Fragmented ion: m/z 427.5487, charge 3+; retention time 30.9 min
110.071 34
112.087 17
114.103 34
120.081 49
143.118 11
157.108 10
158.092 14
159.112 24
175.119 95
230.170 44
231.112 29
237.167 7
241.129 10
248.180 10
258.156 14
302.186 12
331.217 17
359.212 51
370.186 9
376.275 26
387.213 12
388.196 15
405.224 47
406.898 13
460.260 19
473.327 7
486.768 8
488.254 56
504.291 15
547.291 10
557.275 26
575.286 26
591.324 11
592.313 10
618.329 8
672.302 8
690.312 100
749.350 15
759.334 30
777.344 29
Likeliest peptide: not identified

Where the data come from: Proteins were cut into peptides with trypsin.